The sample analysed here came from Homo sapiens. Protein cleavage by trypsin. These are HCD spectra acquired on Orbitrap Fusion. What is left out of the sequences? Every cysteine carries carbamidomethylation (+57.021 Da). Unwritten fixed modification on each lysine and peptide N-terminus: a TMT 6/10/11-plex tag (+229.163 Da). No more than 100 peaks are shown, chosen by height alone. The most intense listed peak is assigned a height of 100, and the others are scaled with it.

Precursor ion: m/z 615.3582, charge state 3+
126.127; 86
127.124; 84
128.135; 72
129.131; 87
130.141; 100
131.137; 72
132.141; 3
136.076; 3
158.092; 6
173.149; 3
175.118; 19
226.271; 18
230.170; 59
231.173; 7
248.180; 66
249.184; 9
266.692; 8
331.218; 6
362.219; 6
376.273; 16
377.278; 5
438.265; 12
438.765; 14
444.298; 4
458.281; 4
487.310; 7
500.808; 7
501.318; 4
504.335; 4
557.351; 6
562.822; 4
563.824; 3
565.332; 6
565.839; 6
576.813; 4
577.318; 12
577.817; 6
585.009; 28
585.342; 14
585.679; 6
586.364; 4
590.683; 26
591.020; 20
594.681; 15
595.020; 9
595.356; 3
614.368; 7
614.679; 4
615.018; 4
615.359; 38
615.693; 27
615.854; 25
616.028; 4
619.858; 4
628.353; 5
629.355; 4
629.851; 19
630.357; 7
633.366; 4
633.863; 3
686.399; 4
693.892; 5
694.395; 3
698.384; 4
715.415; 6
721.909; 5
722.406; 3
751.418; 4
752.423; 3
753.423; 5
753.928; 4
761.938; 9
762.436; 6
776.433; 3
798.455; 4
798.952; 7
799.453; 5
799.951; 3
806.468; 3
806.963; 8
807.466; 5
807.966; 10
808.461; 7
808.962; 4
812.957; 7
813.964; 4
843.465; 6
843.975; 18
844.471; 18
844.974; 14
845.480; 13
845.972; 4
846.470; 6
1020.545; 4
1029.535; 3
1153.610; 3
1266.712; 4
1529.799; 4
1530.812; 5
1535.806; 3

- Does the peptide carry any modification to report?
  Nope.

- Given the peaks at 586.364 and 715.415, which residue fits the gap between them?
  Gap 129.051: glutamate (E), residue mass 129.043.

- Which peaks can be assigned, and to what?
  175.12 y1 +R, 586.36 y5, 715.42 y6 +E, 1029.54 y9 +ANE, 693.89 y10^2+ +K, 751.42 y11^2+ +D, 458.28 b2 +LD, 500.81 b5^2+ +KAN, 565.33 b6^2+ +E, 629.85 b7^2+ +E, 686.40 b8^2+ +I, 721.91 b9^2+ +A, 158.09 y1-17, 698.38 y6-17, 615.36 precursor^3+, 230.17 whole tag, 126.13 reporter, 127.12 reporter, 128.14 reporter, 129.13 reporter, 130.14 reporter, 131.14 reporter, 132.14 reporter M+1, 231.17 whole tag M+1, 615.69 precursor^3+ M+1, 616.03 precursor^3+ M+2, 630.36 b7^2+ M+1, 694.40 y10^2+ M+1, 722.41 b9^2+ M+1

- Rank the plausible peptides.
  LDKANEEIAQVR
Posterior probability: 99%

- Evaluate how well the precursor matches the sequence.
  The expected m/z is 615.3596, making the error -2.2 ppm.